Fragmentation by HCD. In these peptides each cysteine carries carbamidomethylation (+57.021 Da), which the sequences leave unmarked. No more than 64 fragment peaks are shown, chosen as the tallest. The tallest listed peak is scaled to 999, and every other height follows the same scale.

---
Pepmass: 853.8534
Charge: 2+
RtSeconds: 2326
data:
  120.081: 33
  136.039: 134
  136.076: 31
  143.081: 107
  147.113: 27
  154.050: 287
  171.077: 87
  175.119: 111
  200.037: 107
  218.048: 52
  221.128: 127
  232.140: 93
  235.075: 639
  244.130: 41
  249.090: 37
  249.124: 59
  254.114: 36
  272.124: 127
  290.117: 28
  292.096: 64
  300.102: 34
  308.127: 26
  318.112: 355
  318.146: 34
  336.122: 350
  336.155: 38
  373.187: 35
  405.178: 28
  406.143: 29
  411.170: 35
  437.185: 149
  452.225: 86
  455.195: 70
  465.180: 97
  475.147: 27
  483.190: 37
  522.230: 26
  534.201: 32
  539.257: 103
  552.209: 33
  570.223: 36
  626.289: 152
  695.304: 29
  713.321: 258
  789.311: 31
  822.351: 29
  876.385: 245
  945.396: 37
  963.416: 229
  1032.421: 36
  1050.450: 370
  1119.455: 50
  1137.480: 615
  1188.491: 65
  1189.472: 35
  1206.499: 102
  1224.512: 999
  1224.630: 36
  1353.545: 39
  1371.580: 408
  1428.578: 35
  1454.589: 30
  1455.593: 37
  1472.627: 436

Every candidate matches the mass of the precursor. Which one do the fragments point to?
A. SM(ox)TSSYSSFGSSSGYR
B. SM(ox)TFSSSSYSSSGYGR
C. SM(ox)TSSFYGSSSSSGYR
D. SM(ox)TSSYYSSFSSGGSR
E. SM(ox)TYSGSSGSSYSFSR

Final answer: B, SM(ox)TFSSSSYSSSGYGR. The counts of b and y ions that match are 6 for A, 17 for B, 6 for C, 5 for D and 5 for E.

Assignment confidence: 99%
Explained peaks:
120.081 → imm F
136.076 → imm Y
171.077 → b2-CH4SO
175.119 → y1
221.128 → int TF-CO
232.140 → y2
235.075 → b2
249.090 → int M(ox)T
249.124 → int TF
272.124 → b3-CH4SO
308.127 → a3
318.112 → b3-H2O
318.146 → int TFS-H2O
336.122 → b3
336.155 → int TFS
452.225 → y4
455.195 → a4
465.180 → b4-H2O
483.190 → b4
522.230 → y5-NH3
539.257 → y5
552.209 → b5-H2O
570.223 → b5
626.289 → y6
695.304 → y7-H2O
713.321 → y7
876.385 → y8
963.416 → y9
1050.450 → y10
1137.480 → y11
1206.499 → y12-H2O
1224.512 → y12
1371.580 → y13
1455.593 → y14-NH3
1472.627 → y14